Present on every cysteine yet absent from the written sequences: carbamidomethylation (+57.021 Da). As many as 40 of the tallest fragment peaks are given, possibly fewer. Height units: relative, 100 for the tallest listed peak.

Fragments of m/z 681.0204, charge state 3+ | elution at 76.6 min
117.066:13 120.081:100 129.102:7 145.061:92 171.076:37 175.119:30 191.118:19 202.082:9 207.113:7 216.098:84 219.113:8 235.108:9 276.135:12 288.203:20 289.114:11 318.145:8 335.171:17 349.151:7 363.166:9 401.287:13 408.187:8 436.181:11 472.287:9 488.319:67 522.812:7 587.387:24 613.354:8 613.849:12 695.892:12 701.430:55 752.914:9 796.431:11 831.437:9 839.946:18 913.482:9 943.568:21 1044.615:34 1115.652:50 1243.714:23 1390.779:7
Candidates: {"SGAFSSNFQATK(gg)NVSLLR": "99%"}
Elemental formula: C88H141N27O29 | Calculated mass: 2040.0389 Da | Precursor mass error: +0.3 ppm | Explained intensity: 93% | Bond coverage: 16 of 17 | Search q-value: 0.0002 | Observed mass: 2040.039 Da | Order not fixed by the main ion series: S1-G2
Fragment annotation: a2 = 117.07, Imm-F = 120.08, b2 = 145.06, y1 = 175.12, AF-CO internal = 191.12, SN internal = 202.08, FS-CO internal = 207.11, b3 = 216.10, AF internal = 219.11, FS internal = 235.11, FQ internal = 276.14, y2 = 288.20, SSN internal = 289.11, a4 = 335.17, SNF internal = 349.15, b4 = 363.17, y3 = 401.29, FSSN internal = 436.18, y7(2+) = 472.29, y4 = 488.32, y8(2+) = 522.81, y5 = 587.39, y10-H2O(2+) = 613.35, y10-NH3(2+) = 613.85, y11(2+) = 695.89, y6 = 701.43, y12(2+) = 752.91, y13(2+) = 796.43, y14-NH3(2+) = 831.44, y14(2+) = 839.95, y15(2+) = 913.48, y7 = 943.57, y8 = 1044.62, y9 = 1115.65, y10 = 1243.71, y11 = 1390.78

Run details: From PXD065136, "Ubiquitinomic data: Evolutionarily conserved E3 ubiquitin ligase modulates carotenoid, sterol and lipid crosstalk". The material is from Phaffia rhodozyma. Recorded for this sample: strain: CBS 6938; genotype: wild type; material: cells; time: 12 h culture; extract: K-ε-GG ubiquitin remnant peptide enrichment. Digestion enzyme: trypsin. Which instrument and fragmentation? Q Exactive HF-X and HCD.